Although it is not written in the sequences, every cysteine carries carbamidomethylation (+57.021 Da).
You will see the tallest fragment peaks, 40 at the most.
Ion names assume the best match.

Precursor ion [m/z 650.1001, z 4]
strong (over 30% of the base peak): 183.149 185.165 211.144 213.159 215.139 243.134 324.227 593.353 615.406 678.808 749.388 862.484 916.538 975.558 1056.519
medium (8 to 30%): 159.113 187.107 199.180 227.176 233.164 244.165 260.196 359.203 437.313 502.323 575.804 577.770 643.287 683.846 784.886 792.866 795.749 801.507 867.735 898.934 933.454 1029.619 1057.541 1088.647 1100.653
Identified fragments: a2 (185.165), b2 (213.159), y5 (615.406), y8 (916.538), y2 (260.196), y21 3+ (795.749), y4 (502.323), b14 2+ (784.886), b16 2+ (898.934), y7 (801.507), y9 (1029.619), b17-H2O 2+ (933.454), b12 2+ (683.846), y10 (1100.653)
Match: VIYTGQRPAHENMALDSVLLELK
Confidence: 90%
Elemental formula: C115H189N31O35S
Calculated mass: 2596.3683 Da
Error: +1.1 ppm
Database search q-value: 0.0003
Taxon: Aquifex aeolicus
Stretches of unproven order: V1-I2, Y3-N12, S17-V18, L20-E21, L22-K23

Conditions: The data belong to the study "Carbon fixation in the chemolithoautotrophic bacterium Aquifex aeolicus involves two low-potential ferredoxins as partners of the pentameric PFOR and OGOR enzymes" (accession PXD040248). Source organism: Aquifex aeolicus. The sample: strain: VF5; material: cells; medium: SME mineral medium with thiosulfate under H2/CO2; time: late exponential phase; extract: total protein extract (5% SDS), S-Trap digestion. Protease: trypsin. Fragment spectra were generated by HCD and measured on Q Exactive.